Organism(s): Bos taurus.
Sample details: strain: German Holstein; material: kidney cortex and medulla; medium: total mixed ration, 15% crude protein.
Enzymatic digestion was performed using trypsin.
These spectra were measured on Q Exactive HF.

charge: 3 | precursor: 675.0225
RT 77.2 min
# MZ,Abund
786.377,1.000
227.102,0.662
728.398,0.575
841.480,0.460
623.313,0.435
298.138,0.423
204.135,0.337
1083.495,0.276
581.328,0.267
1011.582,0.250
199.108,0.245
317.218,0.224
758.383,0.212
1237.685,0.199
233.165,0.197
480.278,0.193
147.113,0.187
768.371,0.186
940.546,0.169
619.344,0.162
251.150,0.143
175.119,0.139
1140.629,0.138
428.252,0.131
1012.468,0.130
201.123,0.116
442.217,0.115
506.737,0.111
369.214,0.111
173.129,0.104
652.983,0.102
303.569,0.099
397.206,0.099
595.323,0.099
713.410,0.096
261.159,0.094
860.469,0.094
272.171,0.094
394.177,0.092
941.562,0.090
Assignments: 147.113 = y1, 204.135 = y2, 317.218 = y3, 480.278 = y4, 581.328 = y5, 728.398 = y6, 841.480 = y7, 940.546 = y8, 1011.582 = y9, 1140.629 = y10, 1237.685 = y11, 619.344 = y11++, 251.150 = b2, 623.313 = b6, 786.377 = b7, 442.217 = b8++, 1012.468 = b9, 506.737 = b9++, 1083.495 = b10, 768.371 = b7-H2O, 595.323 = a6, 758.383 = a7, 199.108 = internal PE-CO, 227.102 = internal PE, 233.165 = internal LF-CO, 261.159 = internal LF, 298.138 = internal PEA, 397.206 = internal PEAV
Leading candidate: LHSGDLYPEAVLFTYIGK
Confidence: almost certain, 99%
Mods: none | Elemental formula: C96H143N21O27 | Monoisotopic mass: 2022.0462 Da | Error: -0.3 ppm | Backbone bonds with an ion: 13 of 17 | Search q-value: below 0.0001 | Protein: Fatty-acid amide hydrolase 1 (FAAH, A0AAA9SY52) | Taxon: Bos taurus | Neutral mass: 2022.046 Da